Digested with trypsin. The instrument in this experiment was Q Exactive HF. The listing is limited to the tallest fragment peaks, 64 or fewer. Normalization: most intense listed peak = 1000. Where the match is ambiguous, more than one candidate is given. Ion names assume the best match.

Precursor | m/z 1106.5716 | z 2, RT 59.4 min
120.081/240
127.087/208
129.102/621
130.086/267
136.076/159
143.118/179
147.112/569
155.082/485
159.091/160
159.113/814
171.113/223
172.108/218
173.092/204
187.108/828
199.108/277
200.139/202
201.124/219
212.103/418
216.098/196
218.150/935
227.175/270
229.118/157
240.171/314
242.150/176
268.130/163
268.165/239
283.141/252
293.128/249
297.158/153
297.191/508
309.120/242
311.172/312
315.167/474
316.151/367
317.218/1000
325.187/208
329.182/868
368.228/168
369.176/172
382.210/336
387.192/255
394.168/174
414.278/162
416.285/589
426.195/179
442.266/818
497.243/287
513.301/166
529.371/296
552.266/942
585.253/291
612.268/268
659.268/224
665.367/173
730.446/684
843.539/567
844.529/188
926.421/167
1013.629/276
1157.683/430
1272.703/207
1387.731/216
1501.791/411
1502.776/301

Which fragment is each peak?
y1 (147.112); y2 (218.150); y3 (317.218); y4 (416.285); y5 (529.371); y7 (730.446); y8 (843.539); y10 (1013.629); y12 (1157.683); y13 (1272.703); y14 (1387.731); y15 (1501.791); b2 (187.108); b3 (316.151); b4 (387.192); y1-H2O (129.102); y1-NH3 (130.086); y2-H2O (200.139); y2-NH3 (201.124); b4-H2O (369.176); b5-H2O (426.195); a2 (159.113); internal GP-CO (127.087); internal GI-CO (143.118); internal GP (155.082); internal GI (171.113); internal GPG (212.103); internal II (227.175); internal VE (229.118); internal PGI (268.165); internal AGPG (283.141); internal ISN-H2O (297.158); internal ISN (315.167); internal GPGI (325.187); internal PGIN (382.210)

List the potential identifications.
SVEAGPGINDDGSGIISNLVVAK
Estimated confidence: 99%

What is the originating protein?
Probable leucine aminopeptidase 2 (lap2, Q4WFX9, Aspergillus fumigatus), residues 260 to 282; number of other genes with the same peptide: 5.

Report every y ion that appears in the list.
y1, y2, y3, y4, y5, y7, y8, y10, y12, y13, y14 and y15.

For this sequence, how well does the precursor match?
Theoretical m/z 1106.5764; mass error -4.4 ppm.

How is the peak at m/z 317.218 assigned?
The peak at m/z 317.218 comes from y3, that is, the last 3 residues (VAK), charge 1+.